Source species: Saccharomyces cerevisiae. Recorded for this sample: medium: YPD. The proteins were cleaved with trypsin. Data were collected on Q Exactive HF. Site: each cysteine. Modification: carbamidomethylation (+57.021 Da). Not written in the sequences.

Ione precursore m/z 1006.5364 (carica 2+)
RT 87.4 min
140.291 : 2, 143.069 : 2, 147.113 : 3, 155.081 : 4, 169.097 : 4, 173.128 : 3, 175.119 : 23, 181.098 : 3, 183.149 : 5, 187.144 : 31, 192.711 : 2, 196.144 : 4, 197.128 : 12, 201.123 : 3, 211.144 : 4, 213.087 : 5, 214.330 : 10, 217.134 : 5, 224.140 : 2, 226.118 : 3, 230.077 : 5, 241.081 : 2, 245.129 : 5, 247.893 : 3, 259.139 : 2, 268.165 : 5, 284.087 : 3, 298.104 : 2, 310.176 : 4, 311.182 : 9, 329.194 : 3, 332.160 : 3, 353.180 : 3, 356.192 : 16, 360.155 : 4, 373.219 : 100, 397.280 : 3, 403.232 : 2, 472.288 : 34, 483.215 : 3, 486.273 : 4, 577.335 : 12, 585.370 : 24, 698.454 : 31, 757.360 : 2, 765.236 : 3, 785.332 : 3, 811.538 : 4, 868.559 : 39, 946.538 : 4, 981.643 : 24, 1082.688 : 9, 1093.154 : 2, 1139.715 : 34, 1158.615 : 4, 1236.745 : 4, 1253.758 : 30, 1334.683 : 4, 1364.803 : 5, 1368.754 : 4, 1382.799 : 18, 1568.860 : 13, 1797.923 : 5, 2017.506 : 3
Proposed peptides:
1. TIDNGEENGTLGIILVPTR, 99%
Elemental formula: C86H146N24O31
Calculated monoisotopic mass: 2011.0586 Da
Mass error: -0.2 ppm
Matched intensity: 73%
Bonds covered: 14 of 18
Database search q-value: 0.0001
Protein's organism: Saccharomyces cerevisiae
Neutral mass: 2011.058 Da
Order not shown by the fragments: T1-I2, D3-N4, G5-E6, P17-T18
Fragment annotation: 175.119 [y1+]; 187.144 [a2+]; 197.128 [b2-H2O+]; 230.077 [int DN]; 259.139 [y2-NH3+]; 356.192 [y3-NH3+]; 373.219 [y3+]; 397.280 [int LGII]; 472.288 [y4+]; 483.215 [b5-H2O+]; 585.370 [y5+]; 698.454 [y6+]; 811.538 [y7+]; 868.559 [y8+]; 981.643 [y9+]; 1082.688 [y10+]; 1139.715 [y11+]; 1253.758 [y12+]; 1382.799 [y13+]; 1568.860 [y15+]; 1797.923 [y17+]